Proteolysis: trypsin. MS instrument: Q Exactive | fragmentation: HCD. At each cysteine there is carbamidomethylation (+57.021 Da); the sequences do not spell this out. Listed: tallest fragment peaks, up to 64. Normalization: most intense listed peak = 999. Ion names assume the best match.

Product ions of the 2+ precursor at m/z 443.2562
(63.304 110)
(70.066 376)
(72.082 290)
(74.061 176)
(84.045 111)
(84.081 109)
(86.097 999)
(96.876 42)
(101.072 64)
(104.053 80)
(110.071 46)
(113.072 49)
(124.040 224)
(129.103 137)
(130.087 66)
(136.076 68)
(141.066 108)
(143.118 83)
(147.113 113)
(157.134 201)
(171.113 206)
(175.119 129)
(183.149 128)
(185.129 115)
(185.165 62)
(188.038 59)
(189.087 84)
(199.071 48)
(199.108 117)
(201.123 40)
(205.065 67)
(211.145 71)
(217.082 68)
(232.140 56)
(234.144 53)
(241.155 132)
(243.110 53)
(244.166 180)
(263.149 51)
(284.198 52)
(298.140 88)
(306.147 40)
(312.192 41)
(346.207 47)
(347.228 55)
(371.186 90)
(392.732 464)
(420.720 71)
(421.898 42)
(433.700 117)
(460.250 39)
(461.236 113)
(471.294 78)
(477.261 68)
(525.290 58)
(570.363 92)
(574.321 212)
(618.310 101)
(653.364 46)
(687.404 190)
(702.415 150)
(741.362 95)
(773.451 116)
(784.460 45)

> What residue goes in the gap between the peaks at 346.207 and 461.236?
Between the peaks lies a gap of 115.029, matching aspartate (D), for which the residue mass is 115.027.

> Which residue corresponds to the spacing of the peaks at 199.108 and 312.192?
Observed difference: 113.084. Matching residue: leucine or isoleucine (L/I). Residue mass: 113.084.

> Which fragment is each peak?
y1 (147.113) | y3 (346.207) | y4 (461.236) | y5 (574.321) | y6 (687.404) | y7 (784.460) | y7 2+ (392.732) | b2 (199.108) | b3 (312.192) | y1-H2O (129.103) | y1-NH3 (130.087) | y2-NH3 (201.123) | a1 (74.061) | a2 (171.113) | a3 (284.198) | internal-PL-CO (183.149) | internal-PL (211.145) | Imm-P (70.066) | Imm-Q-NH3 (84.045) | Imm-K-NH3 (84.081) | Imm-L/I (86.097) | Imm-Q (101.072)

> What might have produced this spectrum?
1. TPLLDQAK (confident)

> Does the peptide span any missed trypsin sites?
Zero missed sites.

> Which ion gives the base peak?
The ion Imm-L/I accounts for m/z 86.097: the immonium ion of leucine or isoleucine.

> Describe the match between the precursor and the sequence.
The computed m/z is 443.2556; the error is therefore +1.3 ppm.